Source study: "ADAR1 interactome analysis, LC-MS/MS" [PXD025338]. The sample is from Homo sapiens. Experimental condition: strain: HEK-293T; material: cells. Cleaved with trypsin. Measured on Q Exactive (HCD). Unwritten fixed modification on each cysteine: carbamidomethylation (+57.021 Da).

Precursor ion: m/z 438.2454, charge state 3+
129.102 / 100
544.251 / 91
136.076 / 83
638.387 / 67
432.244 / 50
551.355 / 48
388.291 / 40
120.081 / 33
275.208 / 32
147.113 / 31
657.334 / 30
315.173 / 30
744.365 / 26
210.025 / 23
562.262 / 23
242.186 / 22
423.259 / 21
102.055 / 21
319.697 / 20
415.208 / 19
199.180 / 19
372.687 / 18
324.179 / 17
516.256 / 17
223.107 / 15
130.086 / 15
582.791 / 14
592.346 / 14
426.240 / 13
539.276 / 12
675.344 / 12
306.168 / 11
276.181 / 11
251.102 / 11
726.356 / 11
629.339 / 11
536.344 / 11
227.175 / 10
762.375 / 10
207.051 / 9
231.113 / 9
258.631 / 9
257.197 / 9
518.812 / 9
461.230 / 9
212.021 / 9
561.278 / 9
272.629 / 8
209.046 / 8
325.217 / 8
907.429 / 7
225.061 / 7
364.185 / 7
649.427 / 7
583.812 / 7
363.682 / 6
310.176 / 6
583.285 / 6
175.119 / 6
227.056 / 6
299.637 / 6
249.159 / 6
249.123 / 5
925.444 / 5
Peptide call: EFREISYLKK (99%)
Mods: none | Calculated monoisotopic mass: 1311.7187 Da | Error: -3.3 ppm | Bond coverage: 8 of 9 | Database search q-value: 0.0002 | Source protein: Poly [ADP-ribose] polymerase 1 (PARP1, P09874)
Fragment matches:
ion	m/z
y1	147.113
y2	275.208
y3	388.291
y4	551.355
y4²⁺	276.181
y5	638.387
y5²⁺	319.697
y8²⁺	518.812
y9²⁺	592.346
b4	562.262
b5	675.344
b6	762.375
b7	925.444
b9²⁺	583.812
y1-H2O	129.102
y1-NH3	130.086
y2-H2O	257.197
b3-H2O	415.208
b4-H2O	544.251
b4-H2O²⁺	272.629
b5-H2O	657.334
b6-H2O	744.365
b6-H2O²⁺	372.687
b7-H2O	907.429
a1	102.055
a2	249.123
prec-H2O³⁺	432.244
internal SY-CO	223.107
internal LK	242.186
internal SY	251.102
internal ISY	364.185
imm(F)	120.081
imm(Y)	136.076